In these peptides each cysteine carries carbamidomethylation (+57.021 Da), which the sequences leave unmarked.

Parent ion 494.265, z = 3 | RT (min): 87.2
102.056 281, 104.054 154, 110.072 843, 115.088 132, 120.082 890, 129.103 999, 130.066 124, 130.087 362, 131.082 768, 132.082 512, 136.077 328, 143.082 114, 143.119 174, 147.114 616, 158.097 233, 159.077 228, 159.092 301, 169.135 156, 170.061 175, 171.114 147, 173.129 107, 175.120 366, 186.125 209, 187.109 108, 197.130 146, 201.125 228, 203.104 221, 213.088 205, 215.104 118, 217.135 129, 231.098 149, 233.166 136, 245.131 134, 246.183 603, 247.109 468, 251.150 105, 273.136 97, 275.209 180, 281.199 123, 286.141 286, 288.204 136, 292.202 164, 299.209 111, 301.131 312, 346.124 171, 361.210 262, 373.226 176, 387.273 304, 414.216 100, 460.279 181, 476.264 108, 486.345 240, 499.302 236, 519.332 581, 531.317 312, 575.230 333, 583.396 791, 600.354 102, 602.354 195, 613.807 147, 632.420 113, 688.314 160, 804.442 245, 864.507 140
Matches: {"SATEDLTMLPFKK": 0.99}
Modified residues: none
Chemical formula: C66H109N15O21S
Backbone bonds with an ion: 6 of 12
Protein: 1-acyl-sn-glycerol-3-phosphate acyltransferase (SLC1, Q5AEL8)
Species: Candida albicans
Precursor neutral mass: 1479.773 Da
Order taken from the database: S1-A2, T3-L6, T7-M8, P10-F11
Peak labels:
ion	m/z
immonium E	102.06
immonium M	104.05
immonium F	120.08
y1-H2O+	129.10
y1-NH3+	130.09
a2+	131.08
y1+	147.11
b2+	159.08
y2+	275.21
int. TED	346.12
int. PFK	373.23
y4+	519.33
y5+	632.42
y7+	864.51

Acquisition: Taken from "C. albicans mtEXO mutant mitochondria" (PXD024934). Origin (species): Candida albicans. Conditions of this sample: material: isolated mitochondria; extract: FASP trypsin digest. Enzyme used for proteolysis: trypsin. Acquisition: HCD on LTQ Orbitrap Elite.